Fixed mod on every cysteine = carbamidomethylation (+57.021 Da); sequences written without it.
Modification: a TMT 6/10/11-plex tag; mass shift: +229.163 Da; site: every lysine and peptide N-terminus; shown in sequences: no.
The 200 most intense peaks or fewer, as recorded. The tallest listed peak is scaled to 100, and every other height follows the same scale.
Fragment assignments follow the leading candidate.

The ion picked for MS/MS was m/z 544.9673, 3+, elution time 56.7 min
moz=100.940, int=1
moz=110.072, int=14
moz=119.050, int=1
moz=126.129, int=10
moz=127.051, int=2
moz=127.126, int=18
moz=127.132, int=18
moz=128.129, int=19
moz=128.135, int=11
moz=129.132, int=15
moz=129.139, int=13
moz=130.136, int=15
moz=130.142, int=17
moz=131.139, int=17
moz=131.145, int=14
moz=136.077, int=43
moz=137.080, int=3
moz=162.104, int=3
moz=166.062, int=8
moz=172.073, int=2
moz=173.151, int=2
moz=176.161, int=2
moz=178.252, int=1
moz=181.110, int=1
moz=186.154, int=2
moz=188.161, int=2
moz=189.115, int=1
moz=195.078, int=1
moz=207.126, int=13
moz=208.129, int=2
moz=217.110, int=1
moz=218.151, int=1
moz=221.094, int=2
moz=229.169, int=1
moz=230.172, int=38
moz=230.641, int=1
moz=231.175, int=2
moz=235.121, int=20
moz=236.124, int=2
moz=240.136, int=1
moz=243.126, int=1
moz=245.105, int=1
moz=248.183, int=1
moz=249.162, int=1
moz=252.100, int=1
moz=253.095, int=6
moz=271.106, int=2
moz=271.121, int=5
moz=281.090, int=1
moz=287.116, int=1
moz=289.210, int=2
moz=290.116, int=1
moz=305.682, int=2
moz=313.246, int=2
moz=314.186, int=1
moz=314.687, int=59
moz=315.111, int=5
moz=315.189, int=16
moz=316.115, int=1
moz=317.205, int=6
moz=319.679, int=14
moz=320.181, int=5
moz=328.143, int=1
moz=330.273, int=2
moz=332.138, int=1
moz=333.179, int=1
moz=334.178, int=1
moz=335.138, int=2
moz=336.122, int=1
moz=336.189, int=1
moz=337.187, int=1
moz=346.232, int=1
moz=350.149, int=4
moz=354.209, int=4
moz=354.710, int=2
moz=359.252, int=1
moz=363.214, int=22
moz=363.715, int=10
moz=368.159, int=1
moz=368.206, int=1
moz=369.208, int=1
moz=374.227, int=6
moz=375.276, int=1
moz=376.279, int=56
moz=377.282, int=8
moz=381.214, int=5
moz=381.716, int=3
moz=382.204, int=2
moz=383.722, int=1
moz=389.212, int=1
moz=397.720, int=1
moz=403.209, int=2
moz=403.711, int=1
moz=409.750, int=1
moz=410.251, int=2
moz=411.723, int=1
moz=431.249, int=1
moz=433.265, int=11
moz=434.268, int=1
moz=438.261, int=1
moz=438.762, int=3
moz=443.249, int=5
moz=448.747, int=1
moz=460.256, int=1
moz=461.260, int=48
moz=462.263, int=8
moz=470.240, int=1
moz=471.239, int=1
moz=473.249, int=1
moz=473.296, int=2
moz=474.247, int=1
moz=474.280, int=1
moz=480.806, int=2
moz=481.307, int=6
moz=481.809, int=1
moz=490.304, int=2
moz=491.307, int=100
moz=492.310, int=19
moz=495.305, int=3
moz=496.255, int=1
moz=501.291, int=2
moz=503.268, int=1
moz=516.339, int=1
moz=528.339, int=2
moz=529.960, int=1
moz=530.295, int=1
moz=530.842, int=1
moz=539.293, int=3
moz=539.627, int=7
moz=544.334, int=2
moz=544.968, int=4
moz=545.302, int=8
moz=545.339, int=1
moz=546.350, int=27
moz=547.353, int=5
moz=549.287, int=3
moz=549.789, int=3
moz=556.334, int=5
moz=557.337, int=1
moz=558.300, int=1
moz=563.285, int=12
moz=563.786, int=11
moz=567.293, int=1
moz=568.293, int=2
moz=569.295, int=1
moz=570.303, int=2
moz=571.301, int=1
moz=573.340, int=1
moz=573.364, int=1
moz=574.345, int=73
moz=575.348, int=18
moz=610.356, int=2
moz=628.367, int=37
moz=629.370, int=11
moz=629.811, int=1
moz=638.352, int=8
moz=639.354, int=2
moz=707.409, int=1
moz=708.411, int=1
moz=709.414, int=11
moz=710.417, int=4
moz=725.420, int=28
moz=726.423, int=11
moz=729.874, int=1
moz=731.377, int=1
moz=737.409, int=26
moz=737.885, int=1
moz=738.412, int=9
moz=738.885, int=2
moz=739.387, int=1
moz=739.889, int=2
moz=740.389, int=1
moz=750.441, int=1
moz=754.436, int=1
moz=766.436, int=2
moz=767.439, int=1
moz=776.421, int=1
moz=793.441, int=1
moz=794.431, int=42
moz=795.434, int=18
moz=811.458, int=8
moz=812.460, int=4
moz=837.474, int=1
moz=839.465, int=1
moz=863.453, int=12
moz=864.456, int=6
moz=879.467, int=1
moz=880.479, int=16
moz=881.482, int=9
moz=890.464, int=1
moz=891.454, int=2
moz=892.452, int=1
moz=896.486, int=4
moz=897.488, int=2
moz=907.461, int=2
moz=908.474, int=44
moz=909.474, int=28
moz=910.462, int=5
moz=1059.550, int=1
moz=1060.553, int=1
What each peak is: 376.279 is y1; 491.307 is y2; 628.367 is y3; 314.687 is y3²⁺; 725.420 is y4; 363.214 is y4²⁺; 839.465 is y5; 896.486 is y6; 448.747 is y6²⁺; 1059.550 is y7; 317.205 is b1; 374.227 is b2; 461.260 is b3; 574.345 is b4; 737.409 is b5; 794.431 is b6; 908.474 is b7; 359.252 is y1-NH3; 473.296 is y2-H2O; 474.280 is y2-NH3; 610.356 is y3-H2O; 305.682 is y3-H2O²⁺; 707.409 is y4-H2O; 354.209 is y4-H2O²⁺; 411.723 is y5-NH3²⁺; 879.467 is y6-NH3; 443.249 is b3-H2O; 556.334 is b4-H2O; 776.421 is b6-H2O; 890.464 is b7-H2O; 891.454 is b7-NH3; 563.285 is b9-NH3²⁺; 289.210 is a1; 346.232 is a2; 433.265 is a3; 546.350 is a4; 709.414 is a5; 766.436 is a6; 880.479 is a7; 539.293 is prec-NH3³⁺; 544.968 is prec³⁺; 172.073 is int(GN); 207.126 is int(PH-CO); 221.094 is int(YG); 235.121 is int(PH); 253.095 is int(HD); 334.178 is int(LYG); 335.138 is int(YGN); 350.149 is int(PHD); 110.072 is immonium H; 136.077 is immonium Y; 230.172 is intact tag; 126.129 is reporter ion; 127.126 is reporter ion; 127.132 is reporter ion; 128.129 is reporter ion; 128.135 is reporter ion; 129.132 is reporter ion; 129.139 is reporter ion; 130.136 is reporter ion; 130.142 is reporter ion; 131.139 is reporter ion; 131.145 is reporter ion; 137.080 is immonium Y isotope; 208.129 is int(PH-CO) isotope; 231.175 is intact tag isotope; 236.124 is int(PH) isotope; 315.189 is y3²⁺ isotope; 354.710 is y4-H2O²⁺ isotope; 363.715 is y4²⁺ isotope; 377.282 is y1 isotope; 434.268 is a3 isotope; 462.263 is b3 isotope; 492.310 is y2 isotope; 547.353 is a4 isotope; 557.337 is b4-H2O isotope; 563.786 is b9-NH3²⁺ isotope; 575.348 is b4 isotope; 629.370 is y3 isotope; 708.411 is y4-H2O isotope; 710.417 is a5 isotope; 726.423 is y4 isotope; 738.412 is b5 isotope; 767.439 is a6 isotope; 795.434 is b6 isotope; 881.482 is a7 isotope; 892.452 is b7-NH3 isotope; 897.488 is y6 isotope; 909.474 is b7 isotope; 1060.553 is y7 isotope
Assignment: SGSLYGNPHDK (confidence 0.99)
Modifications: only the fixed ones | Bond coverage: 10 of 10 | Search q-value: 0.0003 | Protein: Citrate lyase alpha chain (Dhaf_4206, B8FTX1) | Position in protein: 355-365 | Measured neutral mass: 1631.880 Da

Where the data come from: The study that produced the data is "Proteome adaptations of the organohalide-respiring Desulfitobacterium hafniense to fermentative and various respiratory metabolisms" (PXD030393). Organism(s): Desulfitobacterium hafniense DCB-2. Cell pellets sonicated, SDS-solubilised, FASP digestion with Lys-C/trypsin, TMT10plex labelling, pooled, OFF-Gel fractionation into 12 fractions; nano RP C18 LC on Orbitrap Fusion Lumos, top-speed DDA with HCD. Conditions of this sample: strain: DCB-2; material: cells; extract: OFF-Gel peptide fraction; fraction: 09. Cleavage enzyme: trypsin. Fragmentation by HCD; spectra measured on Orbitrap Fusion Lumos.